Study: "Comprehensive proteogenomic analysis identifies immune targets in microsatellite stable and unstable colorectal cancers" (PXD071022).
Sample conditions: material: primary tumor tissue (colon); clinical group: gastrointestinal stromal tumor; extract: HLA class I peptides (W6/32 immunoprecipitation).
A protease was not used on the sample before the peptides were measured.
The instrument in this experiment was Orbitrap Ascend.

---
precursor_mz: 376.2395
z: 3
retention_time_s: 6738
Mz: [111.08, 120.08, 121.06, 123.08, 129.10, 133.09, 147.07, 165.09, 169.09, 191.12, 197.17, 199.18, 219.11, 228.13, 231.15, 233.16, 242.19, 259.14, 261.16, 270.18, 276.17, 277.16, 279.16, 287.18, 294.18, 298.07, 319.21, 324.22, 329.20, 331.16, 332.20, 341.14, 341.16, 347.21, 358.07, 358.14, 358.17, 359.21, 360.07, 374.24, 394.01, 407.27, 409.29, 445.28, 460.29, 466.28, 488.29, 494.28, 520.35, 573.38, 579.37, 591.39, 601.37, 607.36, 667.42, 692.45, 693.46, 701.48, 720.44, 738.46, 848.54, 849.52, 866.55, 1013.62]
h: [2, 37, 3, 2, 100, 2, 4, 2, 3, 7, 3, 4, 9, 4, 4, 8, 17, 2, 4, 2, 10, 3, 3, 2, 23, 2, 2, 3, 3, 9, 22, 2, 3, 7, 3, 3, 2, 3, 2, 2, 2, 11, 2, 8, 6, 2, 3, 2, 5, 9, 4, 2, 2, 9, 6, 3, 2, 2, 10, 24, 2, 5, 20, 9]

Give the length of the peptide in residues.
Residues: 9.

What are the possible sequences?
IFKAFLLKF
Estimated confidence: almost certain, 99%

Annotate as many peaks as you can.
120.08 (imm. F) | 738.46 (y6) | 294.18 (y2) | 332.20 (int. AFL) | 866.55 (y7) | 407.27 (y3) | 720.44 (b6) | 276.17 (y2-H2O) | 1013.62 (y8) | 607.36 (b5) | 445.28 (int. AFLL) | 233.16 (a2) | 347.21 (int. FKA) | 667.42 (y5) | 460.29 (b4) | 849.52 (y7-NH3) | 520.35 (y4) | 261.16 (b2) | 579.37 (a5) | 277.16 (y2-NH3) | 692.45 (a6) | 494.28 (int. FKAF) | 374.24 (int. FLL)

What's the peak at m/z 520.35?
The peak at m/z 520.35 comes from y4, that is, the last 4 residues (LLKF), charge 1+.